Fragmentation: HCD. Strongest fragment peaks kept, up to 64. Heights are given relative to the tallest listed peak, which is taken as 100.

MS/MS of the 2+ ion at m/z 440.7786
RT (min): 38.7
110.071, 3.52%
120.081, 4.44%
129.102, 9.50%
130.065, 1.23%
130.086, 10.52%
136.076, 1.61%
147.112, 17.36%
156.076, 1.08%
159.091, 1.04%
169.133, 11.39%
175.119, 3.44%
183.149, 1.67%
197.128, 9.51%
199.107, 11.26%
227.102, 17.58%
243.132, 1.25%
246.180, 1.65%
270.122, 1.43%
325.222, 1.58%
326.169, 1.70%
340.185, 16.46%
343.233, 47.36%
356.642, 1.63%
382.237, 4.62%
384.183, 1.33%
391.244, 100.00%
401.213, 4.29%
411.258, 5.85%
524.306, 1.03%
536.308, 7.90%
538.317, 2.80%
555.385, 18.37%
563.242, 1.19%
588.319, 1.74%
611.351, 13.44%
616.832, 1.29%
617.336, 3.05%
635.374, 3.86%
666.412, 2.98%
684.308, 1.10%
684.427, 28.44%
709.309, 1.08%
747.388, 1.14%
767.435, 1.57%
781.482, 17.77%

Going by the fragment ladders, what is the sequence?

For precursor m/z 440.7786 and charge 2+: neutral mass 879.543 Da.

y-ion series, C-terminus onward, starting at 19.018 (water plus a proton):
y1 147.112: +128.094 = K
y2 246.180: +99.068 = V
y3 343.233: +97.053 = P
y5 555.385: +212.152 = possibly L/I + V (order not shown)
y6 684.427: +129.042 = E
y7 781.482: +97.055 = P
How far from the last y ion to MH+? 99.07 = V

Reading the b ions from the N-terminus, with a proton (1.007) as the start:
b2 197.128: +196.121 = possibly P + V (order not shown)
b3 326.169: +129.041 = E
b5 538.317: +212.148 = possibly L/I + V (order not shown)
b6 635.374: +97.057 = P
Remaining mass between the last b ion and MH+ - H2O: 227.17 = possibly K + V (order not shown)

Putting the steps together: VPE<gap 212.148>PVK. This is not a full sequence.

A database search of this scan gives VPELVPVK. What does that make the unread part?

212.148 Da is LV, whose residues add up to 212.152.
The peptide's calculated mass is 879.543 Da.

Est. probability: 99%
Peaks accounted for:
391.24	y7++
343.23	y3+
684.43	y6+
555.39	y5+
781.48	y7+
227.10	internal-PE
147.11	y1+
340.19	internal-PEL
169.13	a2+
199.11	internal-PE-CO
130.09	y1-NH3+
197.13	b2+
129.10	y1-H2O+
536.31	internal-PELVP
382.24	y7-H2O++
635.37	b6+
666.41	y6-H2O+
538.32	b5+
326.17	b3+
246.18	y2+
325.22	y3-H2O+
243.13	internal-EL